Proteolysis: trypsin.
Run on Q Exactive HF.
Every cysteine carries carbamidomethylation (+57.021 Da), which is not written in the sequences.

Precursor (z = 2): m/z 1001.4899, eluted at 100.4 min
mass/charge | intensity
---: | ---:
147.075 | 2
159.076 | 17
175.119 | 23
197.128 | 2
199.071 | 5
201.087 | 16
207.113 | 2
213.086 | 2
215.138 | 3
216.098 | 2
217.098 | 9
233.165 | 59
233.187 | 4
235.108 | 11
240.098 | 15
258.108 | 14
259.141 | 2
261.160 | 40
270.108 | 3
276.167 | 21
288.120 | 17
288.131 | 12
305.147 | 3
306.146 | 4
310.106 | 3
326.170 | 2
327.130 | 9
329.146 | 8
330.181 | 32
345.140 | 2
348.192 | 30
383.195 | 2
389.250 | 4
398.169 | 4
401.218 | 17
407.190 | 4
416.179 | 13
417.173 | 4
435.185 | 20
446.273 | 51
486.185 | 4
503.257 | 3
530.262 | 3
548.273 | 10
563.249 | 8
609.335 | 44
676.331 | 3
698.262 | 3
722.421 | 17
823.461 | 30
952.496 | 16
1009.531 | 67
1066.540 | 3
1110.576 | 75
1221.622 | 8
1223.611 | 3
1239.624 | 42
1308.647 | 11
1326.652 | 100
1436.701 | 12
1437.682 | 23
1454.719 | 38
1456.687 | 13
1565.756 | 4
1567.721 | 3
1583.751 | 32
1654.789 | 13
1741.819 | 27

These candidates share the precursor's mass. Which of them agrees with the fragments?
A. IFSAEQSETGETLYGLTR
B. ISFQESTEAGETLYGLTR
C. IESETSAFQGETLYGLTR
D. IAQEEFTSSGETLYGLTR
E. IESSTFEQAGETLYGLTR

Option: A; peptide: IFSAEQSETGETLYGLTR. Count the b and y ions that match: 19 for A, 11 for B, 9 for C, 9 for D and 9 for E.

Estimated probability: 0.99
Peaks accounted for:
1326.652 → y12
1110.576 → y10
1009.531 → y9
233.165 → a2
446.273 → y4
609.335 → y5
1239.624 → y11
261.160 → b2
1454.719 → y13
1583.751 → y14
330.181 → b3-H2O
823.461 → y7
348.192 → b3
1741.819 → y16
175.119 → y1
1437.682 → y13-NH3
276.167 → y2
435.185 → FSAE internal
401.218 → b4-H2O
722.421 → y6
288.120 → SAE internal
159.076 → SA internal
201.087 → AE internal
240.098 → EQ-H2O internal
258.108 → EQ internal
416.179 → SAEQ internal
1654.789 → y15
1436.701 → y13-H2O
235.108 → FS internal
1308.647 → y12-H2O
548.273 → b5
327.130 → EQS-H2O internal
217.098 → FS-H2O internal
329.146 → AEQ internal
1221.622 → y11-H2O
1565.756 → y14-H2O
306.146 → FSA internal
389.250 → y3
215.138 → TL internal
270.108 → SAE-H2O internal
676.331 → b6
530.262 → b5-H2O
345.140 → EQS internal
197.128 → TL-H2O internal
259.141 → y2-NH3
207.113 → FS-CO internal
216.098 → QS internal